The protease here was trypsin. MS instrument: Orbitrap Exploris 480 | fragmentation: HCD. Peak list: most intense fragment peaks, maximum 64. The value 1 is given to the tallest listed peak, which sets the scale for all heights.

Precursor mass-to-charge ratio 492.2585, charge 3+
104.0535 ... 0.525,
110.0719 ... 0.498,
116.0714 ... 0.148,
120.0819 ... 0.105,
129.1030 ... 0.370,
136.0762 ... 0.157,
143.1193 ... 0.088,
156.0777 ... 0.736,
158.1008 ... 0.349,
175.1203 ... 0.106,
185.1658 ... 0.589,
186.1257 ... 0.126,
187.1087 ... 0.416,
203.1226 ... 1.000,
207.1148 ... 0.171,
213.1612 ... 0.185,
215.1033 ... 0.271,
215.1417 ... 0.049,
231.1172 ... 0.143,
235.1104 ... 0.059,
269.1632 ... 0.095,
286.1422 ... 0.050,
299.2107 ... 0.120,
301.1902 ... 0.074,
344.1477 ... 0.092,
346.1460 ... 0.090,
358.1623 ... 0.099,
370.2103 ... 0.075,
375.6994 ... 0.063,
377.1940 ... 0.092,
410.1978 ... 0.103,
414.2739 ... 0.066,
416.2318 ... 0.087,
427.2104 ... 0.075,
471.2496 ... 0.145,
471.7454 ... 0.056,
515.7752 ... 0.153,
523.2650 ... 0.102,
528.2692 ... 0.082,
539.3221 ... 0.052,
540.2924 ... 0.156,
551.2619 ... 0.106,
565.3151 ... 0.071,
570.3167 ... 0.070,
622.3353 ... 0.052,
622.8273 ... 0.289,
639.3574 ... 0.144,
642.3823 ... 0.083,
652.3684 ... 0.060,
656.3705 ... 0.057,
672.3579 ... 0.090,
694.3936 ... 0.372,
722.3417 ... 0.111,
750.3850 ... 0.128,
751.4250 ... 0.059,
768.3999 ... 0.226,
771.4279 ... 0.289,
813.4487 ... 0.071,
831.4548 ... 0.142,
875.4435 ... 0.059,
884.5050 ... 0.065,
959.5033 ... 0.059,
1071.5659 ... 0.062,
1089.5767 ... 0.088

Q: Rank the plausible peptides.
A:
1) MVDVAQHPNITLH | 99%

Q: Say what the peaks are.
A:
mz,ion
203.1226,a2
156.0777,y1
104.0535,imm(M)
110.0719,imm(H)
187.1087,internal VD-CO
694.3936,y6
622.8273,y11 2+
215.1033,internal VD
515.7752,y9 2+
471.2496,y8-H2O 2+
231.1172,b2
831.4548,y7
269.1632,y2
672.3579,y12 2+
346.1460,b3
416.2318,y7 2+
370.2103,y3
427.2104,b4-H2O
565.3151,y10 2+
813.4487,y7-H2O
959.5033,y8
471.7454,y8-NH3 2+
539.3221,internal PNITL
286.1422,internal DVA
215.1417,internal IT

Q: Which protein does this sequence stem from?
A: Disulfide reductase (C3Y92_00565, A0A4P6HJ47, Solidesulfovibrio carbinolicus), residues 199 to 211.

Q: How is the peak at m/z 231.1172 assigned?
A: m/z 231.1172 represents b2, namely the first 2 residues (MV), charge 1+.

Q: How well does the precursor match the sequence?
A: The calculated m/z is 492.2539, so the error is +9.4 ppm.

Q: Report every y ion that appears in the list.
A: y1, y2, y3, y6, y7, y8, y9, y10, y11 and y12.